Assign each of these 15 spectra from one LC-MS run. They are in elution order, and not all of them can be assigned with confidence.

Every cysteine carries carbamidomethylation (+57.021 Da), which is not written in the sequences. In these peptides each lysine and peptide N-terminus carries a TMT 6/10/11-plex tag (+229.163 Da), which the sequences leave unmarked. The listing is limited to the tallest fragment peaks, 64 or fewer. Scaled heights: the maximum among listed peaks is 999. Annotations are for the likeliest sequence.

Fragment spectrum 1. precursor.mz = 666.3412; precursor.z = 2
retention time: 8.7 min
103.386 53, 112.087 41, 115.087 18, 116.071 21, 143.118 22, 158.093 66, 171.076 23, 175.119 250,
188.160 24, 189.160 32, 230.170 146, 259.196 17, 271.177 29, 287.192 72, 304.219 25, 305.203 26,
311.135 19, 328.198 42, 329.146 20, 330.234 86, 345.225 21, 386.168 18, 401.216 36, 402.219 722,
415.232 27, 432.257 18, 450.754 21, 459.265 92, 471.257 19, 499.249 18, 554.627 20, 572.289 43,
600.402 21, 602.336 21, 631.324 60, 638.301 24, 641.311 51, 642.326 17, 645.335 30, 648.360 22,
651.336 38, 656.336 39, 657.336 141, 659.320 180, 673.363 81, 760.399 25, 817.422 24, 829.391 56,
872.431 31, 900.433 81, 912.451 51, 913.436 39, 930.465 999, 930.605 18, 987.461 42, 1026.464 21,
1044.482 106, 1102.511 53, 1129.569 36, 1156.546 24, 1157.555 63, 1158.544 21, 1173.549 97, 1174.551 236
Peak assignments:
  175.12 y1
  345.23 y3
  432.26 y4
  673.36 y7
  760.40 y8
  817.42 y9
  930.47 y10
  287.19 b1
  402.22 b2
  572.29 b4
  659.32 b5
  829.39 b7
  900.43 b8
  987.46 b9
  1044.48 b10
  1157.56 b11
  158.09 y1-NH3
  271.18 y2-NH3
  328.20 y3-NH3
  415.23 y4-NH3
  656.34 y7-NH3
  912.45 y10-H2O
  913.44 y10-NH3
  641.31 b5-H2O
  1026.46 b10-H2O
  259.20 a1
  631.32 a5
  872.43 a8
  1129.57 a11
  657.34 precursor-H2O 2+
  171.08 int(P[Oxidation]G)
  329.15 int(SP[Oxidation]GA)
  386.17 int(P[Oxidation]GASG)
  499.25 int(P[Oxidation]GASGL)
  112.09 immonium R-NH3
  230.17 intact tag
Hits:
1. GDP[Oxidation]GSP[Oxidation]GASGLR (medium, 75%)
2. anything else (very low, 25%)

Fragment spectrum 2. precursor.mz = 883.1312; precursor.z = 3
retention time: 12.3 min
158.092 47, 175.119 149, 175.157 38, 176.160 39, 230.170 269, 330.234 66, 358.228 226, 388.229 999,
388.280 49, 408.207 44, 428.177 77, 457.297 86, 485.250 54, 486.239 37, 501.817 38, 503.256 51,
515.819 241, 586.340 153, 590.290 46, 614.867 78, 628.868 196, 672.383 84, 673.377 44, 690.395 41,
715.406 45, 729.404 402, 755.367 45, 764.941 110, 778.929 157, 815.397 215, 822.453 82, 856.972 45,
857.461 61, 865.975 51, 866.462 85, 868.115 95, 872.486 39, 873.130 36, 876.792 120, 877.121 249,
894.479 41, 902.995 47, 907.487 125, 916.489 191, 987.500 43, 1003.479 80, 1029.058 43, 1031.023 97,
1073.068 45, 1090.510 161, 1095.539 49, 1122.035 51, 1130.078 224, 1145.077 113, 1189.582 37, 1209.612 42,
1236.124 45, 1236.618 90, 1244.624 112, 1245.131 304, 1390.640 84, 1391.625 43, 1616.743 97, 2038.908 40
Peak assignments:
  175.12 y1
  388.23 y4
  503.26 y5
  590.29 y6
  815.40 y8
  408.21 y8 2+
  1003.48 y10
  1090.51 y11
  1189.58 y12
  1390.64 y14
  1616.74 y16
  987.50 y17 2+
  1031.02 y18 2+
  1095.54 y19 2+
  1145.08 y20 2+
  358.23 b1
  457.30 b2
  586.34 b3
  673.38 b4
  515.82 b5 2+
  628.87 b7 2+
  672.38 b8 2+
  729.40 b9 2+
  778.93 b10 2+
  822.45 b11 2+
  865.98 b12 2+
  916.49 b13 2+
  1029.06 b15 2+
  1130.08 b17 2+
  1236.62 b20 2+
  158.09 y1-NH3
  486.24 y5-NH3
  856.97 b12-H2O 2+
  857.46 b12-NH3 2+
  907.49 b13-H2O 2+
  330.23 a1
  876.79 precursor-H2O 3+
  877.12 precursor-NH3 3+
  428.18 int(PESN)
  230.17 intact tag
Hits:
1. QVESKPESNVSSTPQSN[Deamidated]GGVR selected as M+1 (fairly high, 90%)
Backbone bonds with an ion: 16 of 20

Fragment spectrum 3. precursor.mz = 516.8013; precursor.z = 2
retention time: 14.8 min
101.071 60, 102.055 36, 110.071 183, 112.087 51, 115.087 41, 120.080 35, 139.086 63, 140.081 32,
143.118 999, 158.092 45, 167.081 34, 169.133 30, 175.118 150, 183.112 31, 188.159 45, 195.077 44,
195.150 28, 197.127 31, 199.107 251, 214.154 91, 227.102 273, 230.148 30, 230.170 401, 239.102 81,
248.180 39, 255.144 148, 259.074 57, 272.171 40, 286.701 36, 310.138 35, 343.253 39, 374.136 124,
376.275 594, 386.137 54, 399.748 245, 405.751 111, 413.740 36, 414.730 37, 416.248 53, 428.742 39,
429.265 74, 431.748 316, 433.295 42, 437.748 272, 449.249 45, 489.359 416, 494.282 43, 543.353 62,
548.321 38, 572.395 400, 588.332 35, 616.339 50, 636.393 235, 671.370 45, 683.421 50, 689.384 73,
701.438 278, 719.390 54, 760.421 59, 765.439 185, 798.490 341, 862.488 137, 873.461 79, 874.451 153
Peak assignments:
  175.12 y1
  272.17 y2
  616.34 y6
  416.25 b1
  588.33 b3
  689.38 b4
  760.42 b5
  158.09 y1-NH3
  255.14 y2-NH3
  671.37 b4-H2O
  112.09 immonium R-NH3
  230.17 intact tag
Hits:
1. WATTAPR selected as M+1 (medium, 75%)
2. anything else (very low, 25%)

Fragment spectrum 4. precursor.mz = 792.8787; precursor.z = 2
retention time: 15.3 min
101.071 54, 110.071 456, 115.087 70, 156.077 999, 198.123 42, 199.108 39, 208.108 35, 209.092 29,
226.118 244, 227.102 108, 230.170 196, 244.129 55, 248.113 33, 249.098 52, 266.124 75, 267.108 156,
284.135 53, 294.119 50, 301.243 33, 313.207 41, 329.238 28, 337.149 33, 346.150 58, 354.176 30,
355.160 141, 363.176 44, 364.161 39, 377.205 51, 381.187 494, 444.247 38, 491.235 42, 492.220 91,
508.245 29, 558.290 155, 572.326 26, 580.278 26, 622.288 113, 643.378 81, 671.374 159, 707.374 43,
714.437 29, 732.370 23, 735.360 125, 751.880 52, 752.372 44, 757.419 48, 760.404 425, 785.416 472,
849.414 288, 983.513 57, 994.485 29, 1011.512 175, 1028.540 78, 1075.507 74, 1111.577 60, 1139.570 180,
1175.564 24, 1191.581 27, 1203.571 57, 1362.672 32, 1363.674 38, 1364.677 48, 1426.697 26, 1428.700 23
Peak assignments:
  156.08 y1
  284.14 y2
  381.19 y3
  377.21 b1
  508.25 b2
  622.29 b3
  849.41 b5
  1075.51 b7
  1203.57 b8
  266.12 y2-H2O
  267.11 y2-NH3
  363.18 y3-H2O
  364.16 y3-NH3
  491.24 y4-H2O
  492.22 y4-NH3
  444.25 b2-CH4SO
  558.29 b3-CH4SO
  671.37 b4-CH4SO
  785.42 b5-CH4SO
  1011.51 b7-CH4SO
  1139.57 b8-CH4SO
  1364.68 b10-CH4SO
  198.12 int(QP-CO)
  199.11 int(PE-CO)
  209.09 int(PE-H2O)
  226.12 int(QP)
  227.10 int(PE)
  337.15 int(PEQ-H2O)
  354.18 int(QPQ)
  355.16 int(PEQ)
  101.07 immonium Q
  110.07 immonium H
  230.17 intact tag
Hits:
1. M[Oxidation]MNINPEQPQH selected as M+1 (fairly high, 95%)
Backbone bonds with an ion: 8 of 10

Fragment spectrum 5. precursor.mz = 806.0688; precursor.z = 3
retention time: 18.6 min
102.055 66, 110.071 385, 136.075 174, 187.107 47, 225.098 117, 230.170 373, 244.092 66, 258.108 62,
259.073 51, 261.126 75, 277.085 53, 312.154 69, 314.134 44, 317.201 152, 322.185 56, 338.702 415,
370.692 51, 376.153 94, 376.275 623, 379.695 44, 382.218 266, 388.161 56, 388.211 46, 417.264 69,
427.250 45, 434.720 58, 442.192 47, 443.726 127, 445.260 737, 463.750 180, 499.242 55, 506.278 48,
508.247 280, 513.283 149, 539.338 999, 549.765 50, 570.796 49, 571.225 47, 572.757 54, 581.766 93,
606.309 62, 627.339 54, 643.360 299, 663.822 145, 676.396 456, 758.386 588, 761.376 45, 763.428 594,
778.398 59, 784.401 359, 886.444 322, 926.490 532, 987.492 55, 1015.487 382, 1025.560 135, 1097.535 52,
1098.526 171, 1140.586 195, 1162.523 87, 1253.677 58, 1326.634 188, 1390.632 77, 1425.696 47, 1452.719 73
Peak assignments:
  376.28 y1
  539.34 y2
  676.40 y3
  338.70 y3 2+
  763.43 y4
  382.22 y4 2+
  926.49 y5
  463.75 y5 2+
  1025.56 y6
  513.28 y6 2+
  1140.59 y7
  570.80 y7 2+
  1253.68 y8
  627.34 y8 2+
  317.20 b1
  445.26 b2
  643.36 b4
  758.39 b5
  886.44 b6
  1015.49 b7
  1162.52 b8
  1390.63 b10
  427.25 b2-H2O
  1098.53 b8-CH4SO
  1326.63 b10-CH4SO
  1425.70 b11-CH4SO
  417.26 a2
  987.49 a7
  784.40 precursor-CH4SO 3+
  225.10 int(SH)
  244.09 int(DQ)
  258.11 int(QE)
  259.07 int(EM[Oxidation]-H2O)
  261.13 int(M[Oxidation]L)
  277.09 int(EM[Oxidation])
  314.13 int(PTD)
  376.15 int(M[Oxidation]LD)
  388.16 int(YSH)
  442.19 int(QPTD)
  102.06 immonium E
  110.07 immonium H
  136.08 immonium Y
  230.17 intact tag
Hits:
1. SQPTDQEM[Oxidation]LDVYSHYK selected as M+1 (high, 99%)
Backbone bonds with an ion: 14 of 15

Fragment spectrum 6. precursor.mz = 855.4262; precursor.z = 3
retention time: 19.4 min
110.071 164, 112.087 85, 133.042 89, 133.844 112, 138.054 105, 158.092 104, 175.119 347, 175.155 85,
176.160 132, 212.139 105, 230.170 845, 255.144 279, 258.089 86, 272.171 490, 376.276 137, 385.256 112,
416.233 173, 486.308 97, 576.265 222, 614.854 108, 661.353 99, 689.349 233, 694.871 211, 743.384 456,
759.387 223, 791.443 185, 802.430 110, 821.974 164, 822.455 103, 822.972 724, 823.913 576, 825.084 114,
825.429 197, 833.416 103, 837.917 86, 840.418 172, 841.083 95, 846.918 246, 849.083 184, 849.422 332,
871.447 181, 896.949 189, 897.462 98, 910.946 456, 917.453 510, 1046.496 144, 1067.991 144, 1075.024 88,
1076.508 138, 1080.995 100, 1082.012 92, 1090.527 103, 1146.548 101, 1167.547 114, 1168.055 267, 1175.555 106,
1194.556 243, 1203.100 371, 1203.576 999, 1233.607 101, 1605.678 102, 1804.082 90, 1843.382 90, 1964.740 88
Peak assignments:
  175.12 y1
  272.17 y2
  385.26 y3
  486.31 y4
  743.38 y6
  871.45 y7
  614.85 y8 2+
  694.87 y9 2+
  759.39 y10 2+
  823.91 y11 2+
  416.23 b2
  576.27 b3
  689.35 b4
  802.43 b5
  917.45 b6
  1046.50 b7
  1175.56 b8
  846.92 b10 2+
  910.95 b11 2+
  1146.55 b15 2+
  158.09 y1-NH3
  255.14 y2-NH3
  837.92 b10-H2O 2+
  1081.00 b14-H2O 2+
  661.35 a4
  849.08 precursor-H2O 3+
  849.42 precursor-NH3 3+
  258.09 int(PC)
  112.09 immonium R-NH3
  133.04 immonium C(cam)
  230.17 intact tag
Hits:
1. GECLIDEECKQPCTIPR selected as M+1 (high, 99%)
Backbone bonds with an ion: 14 of 16

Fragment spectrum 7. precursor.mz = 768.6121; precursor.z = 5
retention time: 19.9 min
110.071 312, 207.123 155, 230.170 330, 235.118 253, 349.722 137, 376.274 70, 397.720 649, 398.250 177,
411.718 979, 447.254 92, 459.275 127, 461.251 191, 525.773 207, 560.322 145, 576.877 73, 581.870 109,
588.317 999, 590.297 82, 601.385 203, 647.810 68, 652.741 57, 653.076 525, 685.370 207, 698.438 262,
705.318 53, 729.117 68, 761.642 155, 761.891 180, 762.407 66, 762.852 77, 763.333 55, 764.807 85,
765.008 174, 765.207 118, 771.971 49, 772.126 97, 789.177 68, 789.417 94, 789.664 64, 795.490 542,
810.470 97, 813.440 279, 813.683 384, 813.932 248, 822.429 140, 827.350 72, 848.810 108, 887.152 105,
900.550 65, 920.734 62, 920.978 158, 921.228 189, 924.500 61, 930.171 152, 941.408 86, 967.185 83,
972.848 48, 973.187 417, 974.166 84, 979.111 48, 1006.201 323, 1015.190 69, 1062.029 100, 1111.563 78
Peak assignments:
  376.27 y1
  601.39 y3
  698.44 y4
  349.72 y4 2+
  795.49 y5
  398.25 y5 2+
  576.88 y6 2+
  771.97 y9 2+
  979.11 y11 2+
  653.08 y11 3+
  729.12 y13 3+
  772.13 y14 3+
  810.47 y15 3+
  848.81 y16 3+
  887.15 y17 3+
  930.17 y18 3+
  973.19 y19 3+
  1006.20 y20 3+
  459.28 b2
  588.32 b3
  685.37 b4
  822.43 b5
  411.72 b5 2+
  461.25 b6 2+
  525.77 b7 2+
  590.30 b8 2+
  647.81 b9 2+
  705.32 b10 2+
  827.35 b12 2+
  941.41 b14 2+
  1015.19 b20 3+
  560.32 a3
  764.81 precursor-H2O 5+
  765.01 precursor-NH3 5+
  207.12 int(PH-CO)
  235.12 int(PH)
  110.07 immonium H
  230.17 intact tag
  765.21 precursor-NH3 5+ iso1
Hits:
1. TQEPHVEEDDDELDGKLNYKPPPQK selected as M+1 (high, 99%)
Backbone bonds with an ion: 18 of 24

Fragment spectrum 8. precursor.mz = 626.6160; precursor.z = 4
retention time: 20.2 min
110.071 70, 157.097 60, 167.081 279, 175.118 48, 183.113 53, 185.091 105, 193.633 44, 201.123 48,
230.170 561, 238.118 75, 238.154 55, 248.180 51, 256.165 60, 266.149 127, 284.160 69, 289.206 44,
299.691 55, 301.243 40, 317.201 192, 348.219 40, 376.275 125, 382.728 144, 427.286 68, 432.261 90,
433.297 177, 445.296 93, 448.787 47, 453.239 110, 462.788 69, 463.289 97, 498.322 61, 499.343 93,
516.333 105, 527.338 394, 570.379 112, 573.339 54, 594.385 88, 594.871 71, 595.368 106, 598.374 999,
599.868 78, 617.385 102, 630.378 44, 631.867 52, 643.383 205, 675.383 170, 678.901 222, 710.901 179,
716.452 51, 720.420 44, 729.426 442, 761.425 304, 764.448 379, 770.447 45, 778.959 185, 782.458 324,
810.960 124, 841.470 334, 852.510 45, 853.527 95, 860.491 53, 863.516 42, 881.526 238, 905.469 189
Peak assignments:
  376.28 y1
  433.30 y2
  905.47 y6
  453.24 y6 2+
  631.87 y7 2+
  675.38 y8 2+
  710.90 y9 2+
  761.43 y10 2+
  810.96 y11 2+
  860.49 y12 2+
  317.20 b1
  527.34 b3
  598.37 b4
  782.46 b6
  881.53 b7
  516.33 y3-CH4SO
  630.38 y4-CH4SO
  841.47 y6-CH4SO
  599.87 y7-CH4SO 2+
  643.38 y8-CH4SO 2+
  678.90 y9-CH4SO 2+
  729.43 y10-CH4SO 2+
  778.96 y11-CH4SO 2+
  764.45 b6-H2O
  863.52 b7-H2O
  289.21 a1
  499.34 a3
  570.38 a4
  853.53 a7
  157.10 int(PS-CO)
  167.08 int(PS-H2O)
  183.11 int(VT-H2O)
  185.09 int(PS)
  201.12 int(VT)
  266.15 int(PSV-H2O)
  284.16 int(PSV)
  427.29 int(SK-H2O)
  445.30 int(SK)
  617.39 int(TASK)
  230.17 intact tag
Hits:
1. SPIAPSVVTASKPNNM[Oxidation]GK selected as M+2 (fairly high, 90%)
2. SPIAPSVVTASKP[Oxidation]NNMGK selected as M+2 (very low, 5%)
Backbone bonds with an ion: 12 of 17

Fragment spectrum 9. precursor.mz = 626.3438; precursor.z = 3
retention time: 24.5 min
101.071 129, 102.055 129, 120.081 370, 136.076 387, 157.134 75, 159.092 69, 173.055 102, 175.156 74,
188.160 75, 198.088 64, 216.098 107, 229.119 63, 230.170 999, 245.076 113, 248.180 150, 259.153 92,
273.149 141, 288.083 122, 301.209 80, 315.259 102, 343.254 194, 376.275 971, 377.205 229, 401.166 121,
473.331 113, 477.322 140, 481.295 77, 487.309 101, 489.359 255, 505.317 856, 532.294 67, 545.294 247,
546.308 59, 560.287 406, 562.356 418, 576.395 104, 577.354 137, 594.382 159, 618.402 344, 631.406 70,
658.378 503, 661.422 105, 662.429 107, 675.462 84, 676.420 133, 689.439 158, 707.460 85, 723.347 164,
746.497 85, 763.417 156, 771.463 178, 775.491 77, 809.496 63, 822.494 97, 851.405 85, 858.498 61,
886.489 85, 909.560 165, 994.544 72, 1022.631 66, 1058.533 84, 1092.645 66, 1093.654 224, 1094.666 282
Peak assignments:
  376.28 y1
  505.32 y2
  618.40 y3
  689.44 y4
  377.21 b1
  545.29 b3
  658.38 b4
  771.46 b5
  886.49 b6
  1058.53 b8
  487.31 y2-H2O
  481.30 b3-CH4SO
  594.38 b4-CH4SO
  707.46 b5-CH4SO
  822.49 b6-CH4SO
  994.54 b8-CH4SO
  858.50 a6
  288.08 int(DGD)
  401.17 int(LDGD)
  102.06 immonium E
  230.17 intact tag
Hits:
1. M[Oxidation]PAILDGDEAIEK selected as M+1 (high, 99%)
Backbone bonds with an ion: 10 of 12

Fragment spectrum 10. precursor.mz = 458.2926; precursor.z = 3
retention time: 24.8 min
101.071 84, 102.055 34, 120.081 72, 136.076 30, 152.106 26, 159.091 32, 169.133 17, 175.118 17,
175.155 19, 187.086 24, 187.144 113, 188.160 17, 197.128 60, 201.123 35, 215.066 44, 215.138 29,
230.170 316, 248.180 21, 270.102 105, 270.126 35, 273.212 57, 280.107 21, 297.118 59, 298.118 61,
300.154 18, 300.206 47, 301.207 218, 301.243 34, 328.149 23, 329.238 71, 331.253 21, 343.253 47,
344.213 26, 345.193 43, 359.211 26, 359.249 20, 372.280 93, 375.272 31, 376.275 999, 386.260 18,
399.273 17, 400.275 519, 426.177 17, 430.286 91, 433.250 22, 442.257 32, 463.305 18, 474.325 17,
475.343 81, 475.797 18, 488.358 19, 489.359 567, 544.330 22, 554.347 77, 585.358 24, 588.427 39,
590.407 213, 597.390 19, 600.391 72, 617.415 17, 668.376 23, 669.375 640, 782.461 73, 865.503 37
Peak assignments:
  376.28 y1
  489.36 y2
  590.41 y3
  301.21 b1
  400.28 b2
  554.35 b4
  669.38 b5
  782.46 b6
  359.25 y1-NH3
  865.50 b7-H2O
  273.21 a1
  372.28 a2
  169.13 int(VP-CO)
  187.14 int(LT-CO)
  197.13 int(VP)
  215.14 int(LT)
  230.17 intact tag
Hits:
1. AVPGDLTLK selected as M+1 (high, 99%)
Backbone bonds with an ion: 7 of 8

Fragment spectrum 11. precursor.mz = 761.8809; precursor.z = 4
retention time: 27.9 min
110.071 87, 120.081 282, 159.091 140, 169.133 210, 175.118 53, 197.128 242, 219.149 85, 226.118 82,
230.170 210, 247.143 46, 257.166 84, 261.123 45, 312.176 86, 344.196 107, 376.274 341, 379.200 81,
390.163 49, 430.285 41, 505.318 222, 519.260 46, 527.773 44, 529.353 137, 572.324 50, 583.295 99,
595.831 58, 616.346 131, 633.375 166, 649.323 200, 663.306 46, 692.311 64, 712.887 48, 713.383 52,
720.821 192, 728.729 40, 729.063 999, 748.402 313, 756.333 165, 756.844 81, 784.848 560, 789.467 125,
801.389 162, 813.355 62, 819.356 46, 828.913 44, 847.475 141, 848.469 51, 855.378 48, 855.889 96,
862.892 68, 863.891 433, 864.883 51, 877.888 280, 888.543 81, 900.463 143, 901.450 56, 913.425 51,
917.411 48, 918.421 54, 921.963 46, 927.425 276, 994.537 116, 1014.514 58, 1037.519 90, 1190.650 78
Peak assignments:
  376.27 y1
  505.32 y2
  633.38 y3
  748.40 y4
  847.48 y5
  994.54 y6
  1190.65 y8
  595.83 y8 2+
  572.32 b3
  801.39 b5
  900.46 b6
  1037.52 b7
  519.26 b7 2+
  583.30 b8 2+
  663.31 b9 2+
  720.82 b10 2+
  756.33 b11 2+
  784.85 b12 2+
  877.89 b13 2+
  927.43 b14 2+
  616.35 y3-NH3
  918.42 b14-H2O 2+
  169.13 int(VP-CO)
  197.13 int(VP)
  219.15 int(VF-CO)
  247.14 int(VF)
  344.20 int(PVF)
  110.07 immonium H
  120.08 immonium F
  159.09 immonium W
  230.17 intact tag
Hits:
1. VQDNDVHQCDAGWVPVFVDQEK selected as M+1 (high, 99%)
Backbone bonds with an ion: 17 of 21

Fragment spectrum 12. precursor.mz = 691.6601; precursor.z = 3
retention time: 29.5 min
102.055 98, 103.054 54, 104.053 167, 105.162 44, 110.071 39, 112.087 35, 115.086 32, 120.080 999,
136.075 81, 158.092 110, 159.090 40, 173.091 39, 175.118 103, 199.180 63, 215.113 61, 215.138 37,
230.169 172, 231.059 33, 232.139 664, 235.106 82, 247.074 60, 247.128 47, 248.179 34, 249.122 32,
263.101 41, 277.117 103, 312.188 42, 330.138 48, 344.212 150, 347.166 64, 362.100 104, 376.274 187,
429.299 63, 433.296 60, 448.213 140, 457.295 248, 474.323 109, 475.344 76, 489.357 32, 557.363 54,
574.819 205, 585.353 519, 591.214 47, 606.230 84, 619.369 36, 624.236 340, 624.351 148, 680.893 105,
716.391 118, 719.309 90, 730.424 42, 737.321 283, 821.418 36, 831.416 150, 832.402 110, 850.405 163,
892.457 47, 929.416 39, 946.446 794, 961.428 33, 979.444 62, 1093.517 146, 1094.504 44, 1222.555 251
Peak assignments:
  175.12 y1
  232.14 y2
  347.17 y3
  448.21 y4
  344.21 b1
  457.30 b2
  585.35 b3
  158.09 y1-NH3
  215.11 y2-NH3
  330.14 y3-NH3
  591.21 y5-NH3
  429.30 a2
  557.36 a3
  231.06 int(DD)
  235.11 int(DF-CO)
  249.12 int(FE-CO)
  263.10 int(DF)
  277.12 int(FE)
  102.06 immonium E
  104.05 immonium M
  112.09 immonium R-NH3
  120.08 immonium F
  230.17 intact tag
Hits:
1. NLQM[Oxidation]DDFELLCTDGR selected as M+1 (high, 99%)
Backbone bonds with an ion: 7 of 14

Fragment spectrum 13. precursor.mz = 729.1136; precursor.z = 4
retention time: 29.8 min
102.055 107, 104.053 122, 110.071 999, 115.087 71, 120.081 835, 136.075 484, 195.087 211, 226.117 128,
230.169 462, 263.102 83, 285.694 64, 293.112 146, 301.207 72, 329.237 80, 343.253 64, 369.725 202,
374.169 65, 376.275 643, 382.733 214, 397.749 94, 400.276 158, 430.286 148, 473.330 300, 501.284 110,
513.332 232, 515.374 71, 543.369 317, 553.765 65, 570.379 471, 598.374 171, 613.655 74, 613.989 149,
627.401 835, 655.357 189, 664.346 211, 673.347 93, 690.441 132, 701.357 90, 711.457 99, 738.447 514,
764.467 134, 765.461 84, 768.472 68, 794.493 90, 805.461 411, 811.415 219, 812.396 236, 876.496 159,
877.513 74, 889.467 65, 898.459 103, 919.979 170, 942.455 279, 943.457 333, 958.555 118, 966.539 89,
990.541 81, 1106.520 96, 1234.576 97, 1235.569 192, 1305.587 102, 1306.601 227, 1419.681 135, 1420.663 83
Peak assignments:
  376.28 y1
  513.33 y2
  738.45 y4
  369.73 y4 2+
  673.35 y9 2+
  343.25 b1
  430.29 b2
  543.37 b3
  690.44 b4
  805.46 b5
  876.50 b6
  990.54 b7
  664.35 y9-H2O 2+
  515.37 a3
  226.12 int(PQ)
  263.10 int(FD)
  293.11 int(YE)
  102.06 immonium E
  110.07 immonium H
  120.08 immonium F
  136.08 immonium Y
  230.17 intact tag
Hits:
1. LSIFDANEDGFESYEDLPQHK selected as M+1 (high, 99%)
Backbone bonds with an ion: 11 of 20

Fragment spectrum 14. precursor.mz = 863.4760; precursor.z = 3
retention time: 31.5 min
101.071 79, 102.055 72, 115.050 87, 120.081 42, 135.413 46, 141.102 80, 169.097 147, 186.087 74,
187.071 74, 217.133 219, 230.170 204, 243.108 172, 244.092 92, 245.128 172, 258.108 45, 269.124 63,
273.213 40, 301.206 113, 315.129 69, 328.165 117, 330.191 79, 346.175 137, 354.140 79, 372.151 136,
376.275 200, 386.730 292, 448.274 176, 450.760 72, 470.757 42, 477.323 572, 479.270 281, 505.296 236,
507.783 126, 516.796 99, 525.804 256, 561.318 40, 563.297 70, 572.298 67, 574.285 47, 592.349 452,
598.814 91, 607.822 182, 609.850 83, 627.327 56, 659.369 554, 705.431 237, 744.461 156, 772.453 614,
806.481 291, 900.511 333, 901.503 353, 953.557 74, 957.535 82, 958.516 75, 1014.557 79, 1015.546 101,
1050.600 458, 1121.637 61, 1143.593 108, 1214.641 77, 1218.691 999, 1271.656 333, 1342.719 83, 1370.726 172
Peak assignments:
  376.28 y1
  477.32 y2
  592.35 y3
  705.43 y4
  806.48 y5
  1050.60 y7
  525.80 y7 2+
  1121.64 y8
  561.32 y8 2+
  1218.69 y9
  609.85 y9 2+
  301.21 b1
  448.27 b2
  505.30 b3
  659.37 b5
  772.45 b6
  900.51 b7
  957.54 b8
  1014.56 b9
  1143.59 b10
  1214.64 b11
  1271.66 b12
  1370.73 b13
  516.80 y7-H2O 2+
  273.21 a1
  744.46 a6
  115.05 int(GG)
  141.10 int(PA-CO)
  169.10 int(PA)
  186.09 int(QG)
  187.07 int(GQ[Deamidated])
  217.13 int(PF-CO)
  243.11 int(QGG)
  244.09 int(GGQ[Deamidated])
  245.13 int(PF)
  258.11 int(GQ[Deamidated]A)
  315.13 int(GGQ[Deamidated]A)
  328.17 int(PFT-H2O)
  346.18 int(PFT)
  372.15 int(QGGQ[Deamidated])
  574.29 int(PFTID)
  101.07 immonium Q
  120.08 immonium F
  230.17 intact tag
Hits:
1. AFGPGLQGGQ[Deamidated]AGVPAPFTIDTK (high, 99%)
Precursor mass error: +0.4 ppm
Backbone bonds with an ion: 19 of 21

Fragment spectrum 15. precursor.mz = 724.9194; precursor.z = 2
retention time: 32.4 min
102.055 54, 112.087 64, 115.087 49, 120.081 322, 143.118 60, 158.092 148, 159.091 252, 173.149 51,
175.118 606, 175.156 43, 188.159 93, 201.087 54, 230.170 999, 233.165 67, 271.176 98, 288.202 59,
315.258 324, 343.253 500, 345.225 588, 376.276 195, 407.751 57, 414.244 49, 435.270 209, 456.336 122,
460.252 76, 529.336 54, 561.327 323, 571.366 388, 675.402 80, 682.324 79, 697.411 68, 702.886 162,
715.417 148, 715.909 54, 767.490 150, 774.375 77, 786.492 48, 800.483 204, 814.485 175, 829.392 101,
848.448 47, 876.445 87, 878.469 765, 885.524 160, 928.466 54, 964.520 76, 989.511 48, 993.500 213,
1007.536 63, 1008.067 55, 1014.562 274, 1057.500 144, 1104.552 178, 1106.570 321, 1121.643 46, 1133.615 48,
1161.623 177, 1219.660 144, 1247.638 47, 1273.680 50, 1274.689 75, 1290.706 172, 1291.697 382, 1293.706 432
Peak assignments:
  175.12 y1
  288.20 y2
  435.27 y3
  878.47 y8
  993.50 y9
  1106.57 y10
  343.25 b1
  456.34 b2
  571.37 b3
  715.42 b5
  814.49 b6
  885.52 b7
  1014.56 b8
  1161.62 b9
  158.09 y1-NH3
  271.18 y2-NH3
  697.41 b5-H2O
  315.26 a1
  786.49 a6
  715.91 precursor-H2O 2+
  201.09 int(AE)
  102.06 immonium E
  112.09 immonium R-NH3
  120.08 immonium F
  230.17 intact tag
Hits:
1. LLN[Deamidated]GSVAEFLR (high, 99%)
Precursor mass error: +0.3 ppm
Backbone bonds with an ion: 9 of 10

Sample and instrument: This one is from Gallus gallus. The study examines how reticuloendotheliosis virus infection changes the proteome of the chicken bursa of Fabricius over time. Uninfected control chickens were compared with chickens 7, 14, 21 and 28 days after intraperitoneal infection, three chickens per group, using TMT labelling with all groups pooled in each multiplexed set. Cleaved with trypsin. Setup: Q Exactive Plus, HCD.